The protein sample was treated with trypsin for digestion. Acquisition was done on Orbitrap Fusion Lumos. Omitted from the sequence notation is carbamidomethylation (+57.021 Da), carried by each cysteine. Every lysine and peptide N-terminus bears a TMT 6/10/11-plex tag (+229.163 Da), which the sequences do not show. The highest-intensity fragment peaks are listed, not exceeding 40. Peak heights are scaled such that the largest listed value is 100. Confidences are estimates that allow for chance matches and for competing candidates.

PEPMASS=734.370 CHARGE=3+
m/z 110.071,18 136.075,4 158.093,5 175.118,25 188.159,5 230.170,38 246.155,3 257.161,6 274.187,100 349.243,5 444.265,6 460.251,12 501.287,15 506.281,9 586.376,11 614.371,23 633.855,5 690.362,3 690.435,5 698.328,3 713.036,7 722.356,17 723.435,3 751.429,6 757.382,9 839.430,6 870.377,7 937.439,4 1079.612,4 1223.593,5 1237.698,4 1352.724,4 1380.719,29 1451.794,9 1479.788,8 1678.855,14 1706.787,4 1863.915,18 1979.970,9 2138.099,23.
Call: FETDKWDVM(+15.99)DADVR - 99%
Mods: oxidation on M9; Elemental formula: C91[13C]8H151N21[15N]2O31S; Intensity explained: 62%; Backbone bonds with an ion: 8 of 13; Order not fixed by the main ion series: F1-E2, T3-D4, W6-D7, M9-D10, A11-D12
Labelled peaks:
- 158.09: y1-NH3
- 175.12: y1
- 230.17: whole tag
- 257.16: y2-NH3
- 274.19: y2
- 349.24: a1
- 460.25: y4
- 506.28: b2
- 713.04: parent-CH4SO+++
- 722.36: b4
- 757.38: y7-CH4SO
- 1079.61: b5
- 1352.72: a7
- 1380.72: b7
- 1451.79: a8
- 1479.79: b8
- 1863.92: b12-CH4SO